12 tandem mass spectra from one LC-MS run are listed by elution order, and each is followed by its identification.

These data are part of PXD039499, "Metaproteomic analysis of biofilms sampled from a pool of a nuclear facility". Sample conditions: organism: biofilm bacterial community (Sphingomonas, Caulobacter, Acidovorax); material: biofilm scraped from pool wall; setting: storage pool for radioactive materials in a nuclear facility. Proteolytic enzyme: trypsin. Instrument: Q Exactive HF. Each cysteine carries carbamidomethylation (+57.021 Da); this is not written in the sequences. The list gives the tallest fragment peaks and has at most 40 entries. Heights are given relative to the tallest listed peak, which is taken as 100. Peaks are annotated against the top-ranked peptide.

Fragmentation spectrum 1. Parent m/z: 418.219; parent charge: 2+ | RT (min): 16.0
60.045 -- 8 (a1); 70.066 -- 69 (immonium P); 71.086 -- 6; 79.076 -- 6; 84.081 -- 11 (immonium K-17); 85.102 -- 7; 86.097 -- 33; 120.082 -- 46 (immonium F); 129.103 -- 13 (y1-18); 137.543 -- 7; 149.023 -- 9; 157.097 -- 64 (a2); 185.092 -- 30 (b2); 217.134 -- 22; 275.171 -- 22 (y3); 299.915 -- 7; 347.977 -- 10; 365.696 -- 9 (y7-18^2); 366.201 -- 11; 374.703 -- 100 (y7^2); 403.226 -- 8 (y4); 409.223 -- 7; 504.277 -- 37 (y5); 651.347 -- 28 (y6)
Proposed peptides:
1. SPFTQAGK	99%
Bonds covered: 5 of 7

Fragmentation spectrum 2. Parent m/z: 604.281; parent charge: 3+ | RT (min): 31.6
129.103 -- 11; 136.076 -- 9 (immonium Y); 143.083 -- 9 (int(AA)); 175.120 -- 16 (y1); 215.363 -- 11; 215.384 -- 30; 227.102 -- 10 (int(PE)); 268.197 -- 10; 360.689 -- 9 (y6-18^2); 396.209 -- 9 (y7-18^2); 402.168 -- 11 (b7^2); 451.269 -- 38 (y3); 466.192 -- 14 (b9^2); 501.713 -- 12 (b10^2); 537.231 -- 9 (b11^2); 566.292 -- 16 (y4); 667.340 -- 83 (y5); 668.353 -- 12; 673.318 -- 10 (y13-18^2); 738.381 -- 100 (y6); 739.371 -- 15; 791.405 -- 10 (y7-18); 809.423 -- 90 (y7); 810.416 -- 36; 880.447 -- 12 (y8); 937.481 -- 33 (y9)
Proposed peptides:
1. GM(+15.99)KDPEEAGAAATDYLR	99%
Bonds covered: 9 of 16

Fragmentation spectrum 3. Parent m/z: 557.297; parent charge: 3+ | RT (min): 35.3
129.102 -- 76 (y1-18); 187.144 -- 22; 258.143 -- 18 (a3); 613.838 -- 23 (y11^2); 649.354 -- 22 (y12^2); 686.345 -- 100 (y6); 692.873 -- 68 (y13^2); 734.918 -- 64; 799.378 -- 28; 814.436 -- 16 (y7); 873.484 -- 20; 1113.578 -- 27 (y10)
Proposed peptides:
1. DGLSAIGEIKPGQQEK	90%
Bonds covered: 6 of 15

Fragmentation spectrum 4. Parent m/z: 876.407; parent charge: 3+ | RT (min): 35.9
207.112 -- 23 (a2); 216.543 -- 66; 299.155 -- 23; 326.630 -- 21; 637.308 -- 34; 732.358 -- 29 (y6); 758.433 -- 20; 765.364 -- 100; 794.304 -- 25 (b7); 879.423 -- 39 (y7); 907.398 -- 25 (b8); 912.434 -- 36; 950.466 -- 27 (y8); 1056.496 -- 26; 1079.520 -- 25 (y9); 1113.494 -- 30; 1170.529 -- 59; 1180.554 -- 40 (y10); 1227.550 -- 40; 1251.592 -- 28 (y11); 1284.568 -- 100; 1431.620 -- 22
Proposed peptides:
1. AYM(+15.99)TSHSIPDGSIATEAFGEQRDK	90%
Bonds covered: 8 of 23

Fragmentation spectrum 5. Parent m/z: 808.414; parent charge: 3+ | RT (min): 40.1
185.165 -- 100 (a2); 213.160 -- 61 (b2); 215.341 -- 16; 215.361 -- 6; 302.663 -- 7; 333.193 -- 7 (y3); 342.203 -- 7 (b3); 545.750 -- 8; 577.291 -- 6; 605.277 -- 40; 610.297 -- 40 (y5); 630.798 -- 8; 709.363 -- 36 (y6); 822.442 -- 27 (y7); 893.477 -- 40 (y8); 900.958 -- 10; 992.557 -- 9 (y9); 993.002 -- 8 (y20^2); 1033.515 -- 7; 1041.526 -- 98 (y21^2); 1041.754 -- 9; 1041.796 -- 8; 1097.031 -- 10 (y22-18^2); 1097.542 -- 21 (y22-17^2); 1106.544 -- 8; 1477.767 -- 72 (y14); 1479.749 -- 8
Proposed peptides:
1. VIEPGQGGAHPTATDVALVNYTGR	90%
Bonds covered: 10 of 23

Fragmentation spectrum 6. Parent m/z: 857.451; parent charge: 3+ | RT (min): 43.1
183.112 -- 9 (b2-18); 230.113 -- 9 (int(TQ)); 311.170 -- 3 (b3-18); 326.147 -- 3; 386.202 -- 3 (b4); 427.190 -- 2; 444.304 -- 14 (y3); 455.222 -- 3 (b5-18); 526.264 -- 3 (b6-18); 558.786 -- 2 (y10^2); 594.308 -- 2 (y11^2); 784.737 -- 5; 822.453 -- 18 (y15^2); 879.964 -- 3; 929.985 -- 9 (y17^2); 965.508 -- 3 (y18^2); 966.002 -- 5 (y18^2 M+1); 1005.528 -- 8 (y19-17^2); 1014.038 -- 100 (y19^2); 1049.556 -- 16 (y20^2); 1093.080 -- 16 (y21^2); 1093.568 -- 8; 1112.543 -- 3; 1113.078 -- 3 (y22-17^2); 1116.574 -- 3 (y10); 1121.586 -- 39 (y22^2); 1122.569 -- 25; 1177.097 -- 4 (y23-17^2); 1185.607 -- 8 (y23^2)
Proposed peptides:
1. VTQGSAPATNPFVLAPNTSGTDIRR	90%
Bonds covered: 11 of 24

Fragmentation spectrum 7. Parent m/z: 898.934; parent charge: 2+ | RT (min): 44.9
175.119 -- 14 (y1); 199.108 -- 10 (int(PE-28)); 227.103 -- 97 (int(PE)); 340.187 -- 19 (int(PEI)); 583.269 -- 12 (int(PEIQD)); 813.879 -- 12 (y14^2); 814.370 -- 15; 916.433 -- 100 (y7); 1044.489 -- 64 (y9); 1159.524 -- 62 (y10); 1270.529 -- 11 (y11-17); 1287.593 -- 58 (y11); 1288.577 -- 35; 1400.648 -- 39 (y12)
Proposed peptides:
1. VAPEIQDGAPNGYYFR	90%
Bonds covered: 7 of 15

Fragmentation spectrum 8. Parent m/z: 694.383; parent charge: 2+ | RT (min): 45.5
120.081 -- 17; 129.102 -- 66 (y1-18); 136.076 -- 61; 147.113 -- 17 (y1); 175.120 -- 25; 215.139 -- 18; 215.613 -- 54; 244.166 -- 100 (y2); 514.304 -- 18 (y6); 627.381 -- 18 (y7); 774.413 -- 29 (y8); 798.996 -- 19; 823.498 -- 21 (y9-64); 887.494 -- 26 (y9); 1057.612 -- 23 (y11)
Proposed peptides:
1. AGTTGLLM(+15.99)IGGGVPK	99%
Bonds covered: 7 of 14

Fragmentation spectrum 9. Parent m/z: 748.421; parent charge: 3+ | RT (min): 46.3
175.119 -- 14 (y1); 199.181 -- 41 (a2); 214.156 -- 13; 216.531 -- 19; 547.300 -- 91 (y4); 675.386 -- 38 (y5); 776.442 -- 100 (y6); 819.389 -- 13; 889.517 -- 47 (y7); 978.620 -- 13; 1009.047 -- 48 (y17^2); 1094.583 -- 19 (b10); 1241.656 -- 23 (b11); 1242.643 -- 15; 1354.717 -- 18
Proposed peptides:
1. LLTGERPEPTFLITKPFQR	90%
Bonds covered: 8 of 18

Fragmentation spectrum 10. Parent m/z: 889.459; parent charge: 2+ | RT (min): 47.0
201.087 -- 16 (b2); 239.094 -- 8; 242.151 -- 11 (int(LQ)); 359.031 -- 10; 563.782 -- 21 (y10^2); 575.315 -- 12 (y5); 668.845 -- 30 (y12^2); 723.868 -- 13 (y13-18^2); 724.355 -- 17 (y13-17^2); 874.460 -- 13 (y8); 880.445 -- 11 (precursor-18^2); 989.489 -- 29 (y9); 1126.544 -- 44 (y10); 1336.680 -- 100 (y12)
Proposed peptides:
1. EALQPIHDLADEAISR	90%
Bonds covered: 6 of 15

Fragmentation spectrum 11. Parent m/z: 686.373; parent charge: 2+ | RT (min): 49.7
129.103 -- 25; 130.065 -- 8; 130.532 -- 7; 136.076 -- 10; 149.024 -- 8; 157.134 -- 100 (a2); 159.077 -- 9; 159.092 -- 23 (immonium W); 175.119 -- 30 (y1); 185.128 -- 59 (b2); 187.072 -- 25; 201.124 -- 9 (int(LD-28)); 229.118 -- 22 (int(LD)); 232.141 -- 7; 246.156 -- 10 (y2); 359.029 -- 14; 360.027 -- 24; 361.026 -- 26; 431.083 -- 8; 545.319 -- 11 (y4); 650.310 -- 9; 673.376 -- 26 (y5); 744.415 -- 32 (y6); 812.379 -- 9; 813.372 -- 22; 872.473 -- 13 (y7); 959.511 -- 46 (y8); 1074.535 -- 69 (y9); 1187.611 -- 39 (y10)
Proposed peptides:
1. AILDSQAQWLAR	99%
Bonds covered: 9 of 11

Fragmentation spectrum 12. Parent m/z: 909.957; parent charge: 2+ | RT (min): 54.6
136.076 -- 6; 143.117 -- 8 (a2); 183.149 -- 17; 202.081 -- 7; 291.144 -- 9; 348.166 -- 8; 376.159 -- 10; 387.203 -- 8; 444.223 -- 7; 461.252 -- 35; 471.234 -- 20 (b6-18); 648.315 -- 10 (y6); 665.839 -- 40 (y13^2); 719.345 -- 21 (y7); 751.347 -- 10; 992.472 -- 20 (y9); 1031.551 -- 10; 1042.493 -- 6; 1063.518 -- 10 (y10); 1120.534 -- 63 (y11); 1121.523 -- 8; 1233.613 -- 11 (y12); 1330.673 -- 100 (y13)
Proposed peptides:
1. GIGGGFPLGACLATEEAAK	90%
Bonds covered: 7 of 18